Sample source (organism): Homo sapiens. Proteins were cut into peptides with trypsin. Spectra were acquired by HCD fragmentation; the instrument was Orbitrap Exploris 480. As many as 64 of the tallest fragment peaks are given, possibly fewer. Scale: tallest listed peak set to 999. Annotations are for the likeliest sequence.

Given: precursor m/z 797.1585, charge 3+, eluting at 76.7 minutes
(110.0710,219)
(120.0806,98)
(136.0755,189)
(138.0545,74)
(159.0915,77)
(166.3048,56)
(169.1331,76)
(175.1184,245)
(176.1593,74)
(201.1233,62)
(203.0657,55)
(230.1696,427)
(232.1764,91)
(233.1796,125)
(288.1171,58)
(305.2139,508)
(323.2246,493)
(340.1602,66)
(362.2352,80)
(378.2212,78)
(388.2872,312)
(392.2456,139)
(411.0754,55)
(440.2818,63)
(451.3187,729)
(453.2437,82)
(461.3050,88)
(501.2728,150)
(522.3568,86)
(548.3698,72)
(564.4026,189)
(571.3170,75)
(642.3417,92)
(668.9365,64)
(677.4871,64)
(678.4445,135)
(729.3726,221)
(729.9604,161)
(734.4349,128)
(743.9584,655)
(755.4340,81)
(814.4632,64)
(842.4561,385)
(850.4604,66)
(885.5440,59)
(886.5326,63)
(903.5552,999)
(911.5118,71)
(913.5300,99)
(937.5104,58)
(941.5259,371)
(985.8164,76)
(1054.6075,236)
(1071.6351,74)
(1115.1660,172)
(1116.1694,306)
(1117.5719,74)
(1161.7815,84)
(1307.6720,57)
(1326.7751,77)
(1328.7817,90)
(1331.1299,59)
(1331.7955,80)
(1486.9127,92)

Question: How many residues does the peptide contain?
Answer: Peptide length = 13 residues.

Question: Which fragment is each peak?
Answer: immonium Y at 136.0755; internal-SI at 201.1233; intact tag at 305.2139; internal-PQN at 340.1602; b1 at 392.2456; y1 at 451.3187; internal-PQNI at 453.2437; y2 at 564.4026; b3 at 642.3417; y3 at 678.4445; b4 at 729.3726; b8^2+ at 743.9584; a5 at 814.4632; b5 at 842.4561; y5-NH3 at 886.5326; y5 at 903.5552; b11^2+ at 913.5300; b6 at 941.5259; b7 at 1054.6075; b8 at 1486.9127

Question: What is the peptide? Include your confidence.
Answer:
  (+304.21)-SYSSIVLK(+304.21)PQNIK(+304.21), confident

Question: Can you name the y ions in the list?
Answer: y1, y2, y3 and y5.

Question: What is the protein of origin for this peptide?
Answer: Extracellular matrix protein 2 (ECM2, O94769), residues 687 to 699.